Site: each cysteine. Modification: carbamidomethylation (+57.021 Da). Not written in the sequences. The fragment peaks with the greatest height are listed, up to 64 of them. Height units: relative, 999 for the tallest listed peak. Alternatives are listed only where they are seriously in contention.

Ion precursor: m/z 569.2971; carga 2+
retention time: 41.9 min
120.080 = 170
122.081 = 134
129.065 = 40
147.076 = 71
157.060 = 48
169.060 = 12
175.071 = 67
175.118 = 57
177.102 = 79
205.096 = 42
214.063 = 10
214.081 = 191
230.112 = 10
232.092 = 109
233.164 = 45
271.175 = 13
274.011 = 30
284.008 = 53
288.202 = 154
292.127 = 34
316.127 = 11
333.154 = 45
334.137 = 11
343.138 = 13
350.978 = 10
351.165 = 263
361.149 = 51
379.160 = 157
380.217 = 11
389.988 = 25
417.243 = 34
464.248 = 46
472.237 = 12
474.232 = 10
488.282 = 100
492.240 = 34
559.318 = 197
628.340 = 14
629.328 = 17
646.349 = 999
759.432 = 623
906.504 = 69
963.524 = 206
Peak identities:
175.118  y1
288.202  y2
417.243  y3
488.282  y4
559.318  y5
646.349  y6
759.432  y7
380.217  y7 2+
906.504  y8
963.524  y9
175.071  b2
232.092  b3
379.160  b4
492.240  b5
271.175  y2-NH3
628.340  y6-H2O
629.328  y6-NH3
157.060  b2-H2O
214.081  b3-H2O
361.149  b4-H2O
474.232  b5-H2O
147.076  a2
351.165  a4
464.248  a5
177.102  int(GF-CO)
205.096  int(GF)
230.112  int(SAA)
292.127  int(SGF)
120.080  imm(F)
Candidate peptides:
- SSGFISAAELR (almost certain)
Modified residues: none
Elemental formula: C49H80N14O17
Calculated monoisotopic mass: 1136.5826 Da
Bonds covered: 9 of 10
Organism: Homo sapiens
Measured neutral mass: 1136.580 Da

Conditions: Sample from Homo sapiens. The data were collected using HCD fragmentation.